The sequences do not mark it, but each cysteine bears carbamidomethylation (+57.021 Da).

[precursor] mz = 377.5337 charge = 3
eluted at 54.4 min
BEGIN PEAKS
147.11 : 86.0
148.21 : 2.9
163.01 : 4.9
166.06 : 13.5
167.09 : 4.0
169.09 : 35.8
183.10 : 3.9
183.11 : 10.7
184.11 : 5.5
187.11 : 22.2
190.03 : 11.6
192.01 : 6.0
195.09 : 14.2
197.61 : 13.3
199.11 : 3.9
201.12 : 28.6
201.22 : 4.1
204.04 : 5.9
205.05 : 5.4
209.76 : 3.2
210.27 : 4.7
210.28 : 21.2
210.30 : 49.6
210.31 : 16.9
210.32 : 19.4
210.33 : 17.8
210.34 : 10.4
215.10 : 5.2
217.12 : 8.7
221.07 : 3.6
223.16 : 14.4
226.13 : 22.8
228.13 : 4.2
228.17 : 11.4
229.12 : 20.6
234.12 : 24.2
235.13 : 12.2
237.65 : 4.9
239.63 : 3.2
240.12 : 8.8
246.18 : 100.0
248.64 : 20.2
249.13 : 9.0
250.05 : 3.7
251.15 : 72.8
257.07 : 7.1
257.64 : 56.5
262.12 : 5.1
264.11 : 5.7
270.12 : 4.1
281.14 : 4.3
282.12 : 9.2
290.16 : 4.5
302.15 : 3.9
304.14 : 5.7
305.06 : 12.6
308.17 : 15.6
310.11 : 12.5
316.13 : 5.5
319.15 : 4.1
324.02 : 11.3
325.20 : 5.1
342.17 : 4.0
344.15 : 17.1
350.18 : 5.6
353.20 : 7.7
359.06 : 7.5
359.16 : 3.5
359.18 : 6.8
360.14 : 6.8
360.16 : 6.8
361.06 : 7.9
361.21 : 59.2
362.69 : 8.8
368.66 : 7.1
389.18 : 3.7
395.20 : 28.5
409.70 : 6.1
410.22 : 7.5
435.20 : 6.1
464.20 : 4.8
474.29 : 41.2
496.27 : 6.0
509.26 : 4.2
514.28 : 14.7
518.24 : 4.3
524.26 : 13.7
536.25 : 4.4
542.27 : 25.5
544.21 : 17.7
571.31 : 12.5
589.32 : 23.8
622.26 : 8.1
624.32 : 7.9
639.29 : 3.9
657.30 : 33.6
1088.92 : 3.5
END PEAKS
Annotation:
| m/z | ion |
|---|---|
| 147.11 | y1+ +K |
| 246.18 | y2+ +V |
| 361.21 | y3+ +D |
| 474.29 | y4+ +L |
| 237.65 | y4++ |
| 589.32 | y5+ +D |
| 509.26 | y9++ |
| 251.15 | b2+ +LH |
| 308.17 | b3+ +G |
| 395.20 | b4+ +S |
| 542.27 | b5+ +F |
| 657.30 | b6+ +D |
| 228.17 | y2-H2O+ |
| 571.31 | y5-H2O+ |
| 290.16 | b3-H2O+ |
| 524.26 | b5-H2O+ |
| 639.29 | b6-H2O+ |
| 223.16 | a2+ |
| 514.28 | a5+ |
| 264.11 | HGS-H2O internal |
| 282.12 | HGS internal |
| 344.15 | DLD internal |
Sequences that fit: {"LHGSFDLDVK": 0.99}
Elemental formula: C51H79N13O16; Precursor error: +2.2 ppm; Matched intensity: 44%; Bond coverage: 9 of 9; Taxon: Mus musculus; Measured neutral mass: 1129.579 Da; Order not shown by the fragments: none

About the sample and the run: Sample source (organism): Mus musculus. Recorded for this sample: material: cerebrospinal fluid. The protein sample was treated with trypsin for digestion. The measurements used Q Exactive HF as the mass spectrometer and HCD for fragmentation.